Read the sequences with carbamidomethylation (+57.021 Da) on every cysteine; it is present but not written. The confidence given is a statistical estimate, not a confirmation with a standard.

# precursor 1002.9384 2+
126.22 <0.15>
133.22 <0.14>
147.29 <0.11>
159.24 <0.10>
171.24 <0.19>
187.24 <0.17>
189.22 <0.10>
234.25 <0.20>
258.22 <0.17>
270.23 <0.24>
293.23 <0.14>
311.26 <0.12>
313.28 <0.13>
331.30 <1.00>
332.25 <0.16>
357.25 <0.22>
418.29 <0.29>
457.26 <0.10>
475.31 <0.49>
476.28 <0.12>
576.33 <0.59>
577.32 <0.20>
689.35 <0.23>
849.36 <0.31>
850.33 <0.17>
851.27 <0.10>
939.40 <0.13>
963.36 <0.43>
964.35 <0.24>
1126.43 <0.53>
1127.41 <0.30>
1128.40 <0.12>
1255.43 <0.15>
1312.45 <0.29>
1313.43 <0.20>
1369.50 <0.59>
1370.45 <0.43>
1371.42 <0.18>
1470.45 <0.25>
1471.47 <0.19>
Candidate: VSTSCTGGEYNCLTGSPSK
Certainty: 0.99
Modified residues: only the fixed ones; Precursor mass error: +2.9 ppm; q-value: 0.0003; Protein match: MAM and LDL-receptor class A domain-containing protein 1-like (A0A913XHN7); Residues: 6699-6717; Order not fixed by the main ion series: V1-S2, T3-C5
Peaks accounted for:
147.29: y1
234.25: y2
331.30: y3
418.29: y4
475.31: y5
576.33: y6
689.35: y7
849.36: y8
963.36: y9
1126.43: y10
1255.43: y11
1312.45: y12
1369.50: y13
1470.45: y14
187.24: b2
313.28: y3-H2O
457.26: y5-H2O
270.23: b3-H2O
357.25: b4-H2O
159.24: a2
476.28: y5 isotope
577.32: y6 isotope
850.33: y8 isotope
964.35: y9 isotope
1127.41: y10 isotope
1313.43: y12 isotope
1370.45: y13 isotope
1471.47: y14 isotope

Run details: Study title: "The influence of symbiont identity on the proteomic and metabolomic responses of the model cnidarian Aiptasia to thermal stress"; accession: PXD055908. Sample from Exaiptasia diaphana. Sample conditions: material: host tissue fraction (symbionts removed). The digestion used trypsin. MS2 spectra: HCD, acquired on Orbitrap Fusion Lumos. Expect fragment mass errors of up to 0.5 m/z.